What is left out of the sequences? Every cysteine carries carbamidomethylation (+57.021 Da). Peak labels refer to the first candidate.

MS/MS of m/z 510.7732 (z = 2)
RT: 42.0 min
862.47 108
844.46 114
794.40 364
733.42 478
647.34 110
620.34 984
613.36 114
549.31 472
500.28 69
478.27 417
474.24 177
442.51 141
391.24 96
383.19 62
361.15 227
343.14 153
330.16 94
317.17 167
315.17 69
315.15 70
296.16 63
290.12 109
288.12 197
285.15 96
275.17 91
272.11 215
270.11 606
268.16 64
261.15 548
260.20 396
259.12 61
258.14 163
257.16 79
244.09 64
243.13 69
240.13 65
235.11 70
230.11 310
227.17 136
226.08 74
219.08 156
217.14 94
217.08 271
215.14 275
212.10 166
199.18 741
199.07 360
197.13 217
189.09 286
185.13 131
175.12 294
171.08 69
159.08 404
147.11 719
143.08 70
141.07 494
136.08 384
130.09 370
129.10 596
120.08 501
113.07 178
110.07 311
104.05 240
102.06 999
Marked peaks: 102.06 E immonium | 104.05 M immonium | 129.10 y1-H2O | 130.09 y1-NH3 | 141.07 b2-H2O | 147.11 y1 | 159.08 b2 | 212.10 int AAS-H2O | 230.11 int AAS | 260.20 y2 | 270.11 b3-H2O | 272.11 int ASM-H2O | 288.12 b3 | 290.12 int ASM | 330.16 int SEL | 361.15 int AASM | 383.19 b4-H2O | 391.24 y3 | 478.27 y4 | 549.31 y5 | 620.34 y6 | 733.42 y7 | 844.46 y8-H2O | 862.47 y8
Rank 1: ASELAASMIK (99%)
Modifications: none; Chemical formula: C43H77N11O15S; Calculated mass: 1019.5321 Da; Intensity explained: 54%; Source protein: ABC transporter substrate-binding protein PnrA-like domain-containing protein (HMPREF9195_01007, A0AA87NMG1); Neutral mass: 1019.532 Da; Order taken from the database: A1-S2

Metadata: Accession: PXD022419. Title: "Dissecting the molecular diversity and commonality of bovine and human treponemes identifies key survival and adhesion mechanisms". Digest: trypsin. The experiment used Q Exactive as its mass spectrometer.